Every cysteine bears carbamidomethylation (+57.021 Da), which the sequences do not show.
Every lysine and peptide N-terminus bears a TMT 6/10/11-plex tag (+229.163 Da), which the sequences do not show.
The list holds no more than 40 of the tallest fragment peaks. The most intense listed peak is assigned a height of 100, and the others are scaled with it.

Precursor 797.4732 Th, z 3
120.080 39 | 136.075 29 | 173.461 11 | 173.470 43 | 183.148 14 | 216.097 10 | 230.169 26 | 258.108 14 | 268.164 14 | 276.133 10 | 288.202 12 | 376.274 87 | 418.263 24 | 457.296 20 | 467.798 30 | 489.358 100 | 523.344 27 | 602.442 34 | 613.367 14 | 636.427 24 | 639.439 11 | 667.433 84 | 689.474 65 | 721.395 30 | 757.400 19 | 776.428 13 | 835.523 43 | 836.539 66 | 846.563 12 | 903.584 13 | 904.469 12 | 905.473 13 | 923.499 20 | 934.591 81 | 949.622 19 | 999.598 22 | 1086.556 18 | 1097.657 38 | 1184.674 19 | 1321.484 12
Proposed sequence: INPLPAVYSQELFSIIK 0.99
Bond coverage: 12 of 16
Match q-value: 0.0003
Protein match: non-specific serine/threonine protein kinase (CTHT_0014250, G0S1N6)
Protein's organism: Chaetomium thermophilum
Observed mass: 2389.398 Da
Stretches of unproven order: I1-N2, P3-L4, P5-A6, Q10-E11
What each peak is:
- 120.080: immonium F
- 136.075: immonium Y
- 216.097: int SQ
- 230.169: tag ion
- 258.108: int QE
- 268.164: int PAV
- 376.274: y1
- 457.296: b2
- 489.358: y2
- 602.442: y3
- 639.439: a4
- 667.433: b4
- 689.474: y4
- 835.523: b6
- 836.539: y5
- 934.591: b7
- 949.622: y6
- 1097.657: b8
- 1184.674: b9

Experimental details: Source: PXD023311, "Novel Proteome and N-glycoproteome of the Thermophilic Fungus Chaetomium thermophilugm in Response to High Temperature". Taxon: Thermochaetoides thermophila. The sample: strain: CGMCC 3.17990; material: mycelium; medium: CCM medium; time: 3 days growth; temperature: 30, 50 and 55 °C mixed in one TMT set; fraction: 8. The protease here was trypsin. Spectra from Q Exactive Plus, fragmentation method HCD.